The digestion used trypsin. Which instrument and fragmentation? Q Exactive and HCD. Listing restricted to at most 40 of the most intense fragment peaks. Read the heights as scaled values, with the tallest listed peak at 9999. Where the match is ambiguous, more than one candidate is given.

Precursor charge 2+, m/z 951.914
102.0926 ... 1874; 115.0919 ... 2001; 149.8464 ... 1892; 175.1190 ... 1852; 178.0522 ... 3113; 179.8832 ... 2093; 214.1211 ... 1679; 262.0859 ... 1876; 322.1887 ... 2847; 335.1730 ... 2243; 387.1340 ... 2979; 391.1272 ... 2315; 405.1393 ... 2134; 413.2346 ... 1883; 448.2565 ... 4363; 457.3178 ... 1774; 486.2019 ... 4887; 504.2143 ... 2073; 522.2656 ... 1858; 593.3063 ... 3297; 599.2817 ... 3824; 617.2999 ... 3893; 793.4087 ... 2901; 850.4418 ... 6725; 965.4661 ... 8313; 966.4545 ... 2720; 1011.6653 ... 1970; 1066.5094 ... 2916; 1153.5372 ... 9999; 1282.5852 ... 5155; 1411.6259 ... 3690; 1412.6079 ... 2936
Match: VMNM(+15.99)EESTN(+0.98)GSLAAEFR, probability 80%; or VM(+15.99)NMEESTN(+0.98)GSLAAEFR, probability 20%
The peaks do not settle the modification site.
Protein match: Signal transducer and activator of transcription 1-alpha/beta (STAT1, P42224)
Residues: 389-405
Precursor neutral mass: 1901.813 Da
Fragment assignments (best match):
m/z 175.1190: y1
m/z 322.1887: y2
m/z 522.2656: y4
m/z 593.3063: y5
m/z 793.4087: y7
m/z 850.4418: y8
m/z 965.4661: y9
m/z 1066.5094: y10
m/z 1153.5372: y11
m/z 1282.5852: y12
m/z 1411.6259: y13
m/z 262.0859: int NM(+15.99)
m/z 391.1272: int NM(+15.99)E